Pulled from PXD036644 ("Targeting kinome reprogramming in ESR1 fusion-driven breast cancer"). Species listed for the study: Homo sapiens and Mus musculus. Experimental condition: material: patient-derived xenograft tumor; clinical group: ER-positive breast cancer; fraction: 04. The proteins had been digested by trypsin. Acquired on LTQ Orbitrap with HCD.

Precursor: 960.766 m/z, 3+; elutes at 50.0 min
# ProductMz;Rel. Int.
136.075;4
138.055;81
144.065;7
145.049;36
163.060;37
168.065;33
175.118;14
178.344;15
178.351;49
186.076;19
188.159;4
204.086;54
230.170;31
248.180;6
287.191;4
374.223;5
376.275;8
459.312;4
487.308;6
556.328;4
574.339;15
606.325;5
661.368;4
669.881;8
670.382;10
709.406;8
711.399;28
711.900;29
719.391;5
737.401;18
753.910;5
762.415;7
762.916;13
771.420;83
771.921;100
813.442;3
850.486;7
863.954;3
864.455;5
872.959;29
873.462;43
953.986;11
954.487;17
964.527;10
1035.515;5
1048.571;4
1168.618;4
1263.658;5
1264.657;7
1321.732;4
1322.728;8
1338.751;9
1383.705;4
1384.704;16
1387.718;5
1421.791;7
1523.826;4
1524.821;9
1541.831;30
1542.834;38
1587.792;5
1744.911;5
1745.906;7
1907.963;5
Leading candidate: [TMT6plex]-GSLSYLN[Glycan:HexNAc2Hex7]VTR at M+1 (very likely)
Modified residues: a TMT 6/10/11-plex tag on the N-terminus and an N-glycan of composition HexNAc2Hex7 on N7 | Molecular formula: C114[13C]4H196N17[15N]O63 | Protein: Cathepsin D (CTSD, P07339) | Residues: 257-266 | Protein's organism: Homo sapiens | Observed mass: 2879.276 Da (M+1 peak)
Assignments: 771.92 [Y1 2+ M+1], 771.42 [Y1 2+], 138.06 [oxonium HexNAc fragment], 204.09 [oxonium HexNAc], 873.46 [Y2 2+ M+1], 1542.83 [Y1 M+1], 168.07 [oxonium HexNAc-2H2O], 230.17 [intact tag], 1541.83 [Y1], 872.96 [Y2 2+], 186.08 [oxonium HexNAc-H2O], 737.40 [b5], 954.49 [Y3 2+ M+1], 574.34 [b4], 175.12 [y1], 953.99 [Y3 2+], 670.38 [Y0 2+ M+1], 964.53 [b7], 1338.75 [Y0], 669.88 [Y0 2+], 709.41 [a5], 144.07 [oxonium HexNAc fragment], 850.49 [b6], 1745.91 [Y2 M+1], 487.31 [b3], 374.22 [b2], 719.39 [b5-H2O], 1744.91 [Y2], 459.31 [a3], 287.19 [b1], 556.33 [b4-H2O], 136.08 [Imm-Y]